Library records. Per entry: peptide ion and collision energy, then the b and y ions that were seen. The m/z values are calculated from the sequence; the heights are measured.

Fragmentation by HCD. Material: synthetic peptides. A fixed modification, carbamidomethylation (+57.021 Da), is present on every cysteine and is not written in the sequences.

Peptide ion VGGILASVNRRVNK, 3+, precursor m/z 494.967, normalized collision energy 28
147.11 1 y1
157.10 7 b2
214.12 4 b3
261.16 1 y2
327.20 2 b4
440.29 1 b5
443.27 1 y7++
486.79 2 y8++
522.31 10 y9++
578.85 31 y10++
635.39 4 y11++
663.90 35 y12++
692.41 100 y13++

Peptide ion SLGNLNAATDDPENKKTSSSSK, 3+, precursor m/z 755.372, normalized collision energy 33
147.11 18 y1
201.12 54 b2
234.14 17 y2
258.14 30 b3
408.21 10 y4
495.24 13 y5
596.29 26 y6
596.81 100 y11++
654.33 15 y12++
762.36 25 y14++
797.88 62 y15++
833.40 54 y16++
890.42 72 y17++
946.96 29 y18++
1032.50 64 y20++
1192.62 50 y11

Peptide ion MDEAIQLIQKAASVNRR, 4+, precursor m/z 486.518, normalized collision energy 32
175.12 9 y1
247.07 20 b2
316.19 1 y5++
351.70 2 y6++
376.12 5 b3
381.56 1 y10+++
387.22 6 y7++
419.26 2 y11+++
447.15 4 b4
451.27 12 y8++
461.94 5 y12+++
499.64 13 y13+++
515.30 35 y9++
523.32 12 y14+++
560.24 1 b5
566.33 6 y15+++
571.84 47 y10++
604.67 11 y16+++
628.38 66 y11++
631.36 2 y5
688.30 1 b6
692.41 100 y12++
702.40 1 y6
748.95 29 y13++
773.44 1 y7
784.47 26 y14++
1029.59 1 y9

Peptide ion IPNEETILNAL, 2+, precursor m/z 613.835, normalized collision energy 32
132.10 100 y1
203.14 38 y2
211.14 29 b2
583.27 19 b5
684.32 85 b6
797.40 99 b7
910.49 49 b8
1024.53 27 b9

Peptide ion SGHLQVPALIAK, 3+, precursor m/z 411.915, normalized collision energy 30
147.11 13 y1
218.15 27 y2
262.13 9 b5++
282.12 46 b3
306.71 55 y6++
311.67 1 b6++
331.23 22 y3
360.20 1 b7++
395.20 39 b4
444.32 24 y4
515.36 33 y5
523.26 100 b5
612.41 93 y6
622.33 25 b6
711.48 1 y7
790.42 2 b8

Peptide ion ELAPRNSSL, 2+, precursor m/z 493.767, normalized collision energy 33
132.10 20 y1
219.13 9 y2
243.13 24 b2
314.17 2 b3
337.19 11 y6++
372.70 2 y7++
576.31 6 y5
673.36 100 y6
681.37 1 b6
744.40 75 y7
768.40 3 b7
855.43 6 b8
857.48 4 y8

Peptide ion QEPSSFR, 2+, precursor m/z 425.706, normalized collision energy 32
175.12 8 y1
258.11 6 b2
297.16 35 y5++
322.19 4 y2
409.22 10 y3
496.25 29 y4
593.30 100 y5
722.35 2 y6

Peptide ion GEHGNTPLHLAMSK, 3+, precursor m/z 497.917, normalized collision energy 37
147.11 63 y1
187.07 11 b2
234.14 100 y2
298.62 7 b6++
324.13 37 b3
343.69 48 y6++
347.15 16 b7++
365.19 55 y3
381.15 13 b4
436.22 94 y4
448.75 17 y8++
472.22 92 b9++
495.19 17 b5
528.76 31 b10++
549.31 71 y5
564.28 16 b11++
596.24 67 b6
653.34 8 y12++
686.37 63 y6
693.30 7 b7
799.45 10 y7
806.38 76 b8
896.50 28 y8
943.44 7 b9